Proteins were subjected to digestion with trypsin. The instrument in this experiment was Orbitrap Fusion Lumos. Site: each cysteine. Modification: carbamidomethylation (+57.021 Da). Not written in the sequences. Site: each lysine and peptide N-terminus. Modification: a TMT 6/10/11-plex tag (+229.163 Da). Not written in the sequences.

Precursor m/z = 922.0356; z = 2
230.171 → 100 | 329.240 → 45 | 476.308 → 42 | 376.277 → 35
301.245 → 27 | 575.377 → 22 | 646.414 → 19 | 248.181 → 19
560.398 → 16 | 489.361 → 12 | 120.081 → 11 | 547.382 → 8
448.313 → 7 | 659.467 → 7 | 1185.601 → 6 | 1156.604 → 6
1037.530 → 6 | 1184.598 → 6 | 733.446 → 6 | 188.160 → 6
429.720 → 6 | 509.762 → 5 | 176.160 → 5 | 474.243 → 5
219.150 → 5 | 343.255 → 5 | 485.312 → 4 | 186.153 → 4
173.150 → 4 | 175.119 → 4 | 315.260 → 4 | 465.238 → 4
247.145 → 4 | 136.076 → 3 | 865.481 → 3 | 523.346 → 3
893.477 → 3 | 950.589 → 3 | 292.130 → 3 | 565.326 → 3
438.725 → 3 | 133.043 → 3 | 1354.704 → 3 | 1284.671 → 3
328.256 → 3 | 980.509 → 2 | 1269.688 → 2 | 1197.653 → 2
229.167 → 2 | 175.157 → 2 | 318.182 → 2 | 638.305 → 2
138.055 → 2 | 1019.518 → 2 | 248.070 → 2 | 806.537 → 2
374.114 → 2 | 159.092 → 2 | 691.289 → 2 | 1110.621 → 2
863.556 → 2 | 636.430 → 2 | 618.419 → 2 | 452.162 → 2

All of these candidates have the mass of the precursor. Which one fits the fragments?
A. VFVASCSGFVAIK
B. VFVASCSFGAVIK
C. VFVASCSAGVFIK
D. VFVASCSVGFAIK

Choose A, VFVASCSGFVAIK.

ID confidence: firm
Annotation:
| m/z | ion |
|---|---|
| 120.081 | immonium F |
| 133.043 | immonium C(cam) |
| 219.150 | int(FV-CO) |
| 230.171 | intact tag |
| 247.145 | int(FV) |
| 248.070 | int(SC) |
| 292.130 | int(SGF) |
| 301.245 | a1 |
| 318.182 | int(FVA) |
| 329.240 | b1 |
| 376.277 | y1 |
| 448.313 | a2 |
| 452.162 | int(CSGF) |
| 476.308 | b2 |
| 489.361 | y2 |
| 547.382 | a3 |
| 560.398 | y3 |
| 575.377 | b3 |
| 618.419 | a4 |
| 646.414 | b4 |
| 659.467 | y4 |
| 733.446 | b5 |
| 806.537 | y5 |
| 863.556 | y6 |
| 865.481 | a6 |
| 893.477 | b6 |
| 950.589 | y7 |
| 980.509 | b7 |
| 1019.518 | b8-H2O |
| 1037.530 | b8 |
| 1110.621 | y8 |
| 1156.604 | a9 |
| 1184.598 | b9 |
| 1185.601 | b9 M+1 |
| 1197.653 | y9 |
| 1354.704 | b11 |